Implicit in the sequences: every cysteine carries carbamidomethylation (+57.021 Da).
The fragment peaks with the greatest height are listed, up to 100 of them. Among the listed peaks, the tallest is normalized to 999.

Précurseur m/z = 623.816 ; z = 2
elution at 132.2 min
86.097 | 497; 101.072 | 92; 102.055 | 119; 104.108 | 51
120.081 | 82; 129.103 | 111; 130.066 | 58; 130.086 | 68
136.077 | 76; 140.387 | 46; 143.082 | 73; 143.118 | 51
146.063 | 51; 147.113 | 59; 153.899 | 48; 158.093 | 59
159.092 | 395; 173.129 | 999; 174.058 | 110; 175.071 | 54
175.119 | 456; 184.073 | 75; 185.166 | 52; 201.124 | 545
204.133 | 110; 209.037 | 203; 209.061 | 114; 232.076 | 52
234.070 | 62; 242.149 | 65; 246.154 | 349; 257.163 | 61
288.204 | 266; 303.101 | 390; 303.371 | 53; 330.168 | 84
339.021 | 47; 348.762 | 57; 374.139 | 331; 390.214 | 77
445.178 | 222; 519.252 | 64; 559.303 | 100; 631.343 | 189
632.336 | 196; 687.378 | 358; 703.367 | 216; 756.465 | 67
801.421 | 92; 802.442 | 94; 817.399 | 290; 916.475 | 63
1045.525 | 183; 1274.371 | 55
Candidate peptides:
- (ac)-MEAAVALTGDAR | confident
Elemental formula: C51H87N15O19S | Monoisotopic mass: 1245.6023 Da | Explained intensity: 37% | Cleavages seen: 9 of 11 | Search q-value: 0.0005 | Precursor neutral mass: 1245.617 Da
Annotated peaks: Imm-L/I at 86.097 | Imm-E at 102.055 | a1 at 146.063 | y1-NH3 at 158.093 | b1 at 174.058 | y1 at 175.119 | int(AAV) at 242.149 | y2 at 246.154 | b2 at 303.101 | b3 at 374.139 | b4 at 445.178 | y5 at 519.252 | y6 at 632.336 | y7 at 703.367 | y8 at 802.442

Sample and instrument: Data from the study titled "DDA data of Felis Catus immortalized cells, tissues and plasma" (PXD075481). The sample was prepared from Felis catus. The sample: material: brain tissue; health: healthy. Digestion enzyme: trypsin. Instrument: Q Exactive HF; fragmentation: HCD.